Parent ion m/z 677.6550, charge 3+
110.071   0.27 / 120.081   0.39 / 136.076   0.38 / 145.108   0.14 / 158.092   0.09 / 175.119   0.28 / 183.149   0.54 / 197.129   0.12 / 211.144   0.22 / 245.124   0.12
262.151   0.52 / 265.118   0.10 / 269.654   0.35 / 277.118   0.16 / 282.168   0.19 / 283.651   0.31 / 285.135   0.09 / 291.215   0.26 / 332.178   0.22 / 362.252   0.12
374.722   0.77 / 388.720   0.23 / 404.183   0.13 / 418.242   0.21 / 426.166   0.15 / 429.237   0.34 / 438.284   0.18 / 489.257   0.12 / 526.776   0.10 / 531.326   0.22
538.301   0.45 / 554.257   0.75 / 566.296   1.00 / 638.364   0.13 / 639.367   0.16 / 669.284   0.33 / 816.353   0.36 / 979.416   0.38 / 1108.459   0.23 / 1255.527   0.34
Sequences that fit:
- (itraq4)-HFHPLFEYFDYESR [confident]
Modified residues: an iTRAQ 4-plex tag on the N-terminus; Molecular formula: C95[13C]3H127N22[15N]O25; Monoisotopic mass: 2029.9444 Da; Backbone bonds with an ion: 12 of 13; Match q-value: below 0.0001; Source protein: Vacuolar protein sorting-associated protein 35 (Vps35, Q9EQH3); Location: 420-433; Stretches of unproven order: Y11-E12
Peak annotations: 110.071: H immonium, 120.081: F immonium, 136.076: Y immonium, 145.108: cleaved tag, 158.092: y1-NH3, 175.119: y1, 183.149: int(PL-CO), 211.144: int(PL), 245.124: y2-NH3, 262.151: y2, 277.118: int(FE), 282.168: b1, 283.651: b3++, 285.135: int(FH), 332.178: b4++, 388.720: b5++, 426.166: int(YFD), 429.237: b2, 526.776: b7++, 538.301: a3, 554.257: y4, 566.296: b3, 669.284: y5, 816.353: y6, 979.416: y7, 1108.459: y8, 1255.527: y9

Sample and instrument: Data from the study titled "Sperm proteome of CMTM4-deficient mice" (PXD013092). The biological source of the sample is Mus musculus. Sample details: material: sperm; itraq mix: Cmtm4 knockout and wild type. Peptides were generated by digestion with trypsin. Mass spectrometer: Q Exactive.